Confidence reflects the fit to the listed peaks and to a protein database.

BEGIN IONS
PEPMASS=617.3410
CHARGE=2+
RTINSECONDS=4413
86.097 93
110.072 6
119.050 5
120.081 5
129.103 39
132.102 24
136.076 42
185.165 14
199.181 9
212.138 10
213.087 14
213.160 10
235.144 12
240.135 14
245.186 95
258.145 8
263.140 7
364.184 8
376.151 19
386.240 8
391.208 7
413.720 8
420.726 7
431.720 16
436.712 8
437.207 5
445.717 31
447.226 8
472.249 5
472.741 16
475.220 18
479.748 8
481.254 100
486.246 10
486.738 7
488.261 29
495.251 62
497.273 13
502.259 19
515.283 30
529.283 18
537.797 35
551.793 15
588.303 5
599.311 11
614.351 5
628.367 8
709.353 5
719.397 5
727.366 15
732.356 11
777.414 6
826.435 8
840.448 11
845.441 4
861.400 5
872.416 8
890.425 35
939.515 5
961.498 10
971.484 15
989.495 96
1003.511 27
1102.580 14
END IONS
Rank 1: KEKEPDYVLL 0.99
Modified residues: none
Monoisotopic mass: 1232.6653 Da
Explained intensity: 63%
Precursor neutral mass: 1232.667 Da
Order taken from the database: K1-E2, P5-D6
Annotation: 989.495 b8, 245.186 y2, 86.097 imm(L/I), 495.251 b8^2, 136.076 imm(Y), 890.425 b7, 445.717 b7^2, 515.283 b4, 132.102 y1, 376.151 int(PDY), 475.220 int(PDYV), 551.793 b9^2, 727.366 b6, 971.484 b8-H2O, 213.087 int(PD), 240.135 b2-H2O, 1102.580 b9, 185.165 int(VL-CO), 497.273 b4-H2O, 235.144 int(YV-CO), 213.160 int(VL), 486.246 b8-H2O^2, 961.498 a8, 436.712 b7-H2O^2, 364.184 b6^2, 386.240 b3, 872.416 b7-H2O, 258.145 b2, 486.738 b8-NH3^2, 263.140 int(YV), 588.303 int(PDYVL), 437.207 b7-NH3^2, 709.353 b6-H2O, 719.397 y6

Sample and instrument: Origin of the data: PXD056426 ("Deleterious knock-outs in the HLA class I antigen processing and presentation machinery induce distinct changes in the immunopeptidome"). The sample analysed here came from Homo sapiens. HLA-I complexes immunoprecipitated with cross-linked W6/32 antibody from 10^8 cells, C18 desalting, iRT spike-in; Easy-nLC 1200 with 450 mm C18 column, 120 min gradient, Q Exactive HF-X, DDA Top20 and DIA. Sample details: strain: HAP1; material: cultured cells; extract: HLA class I immunopeptides (W6/32 immunoprecipitation). No protease was added before measurement. Fragmentation method: HCD.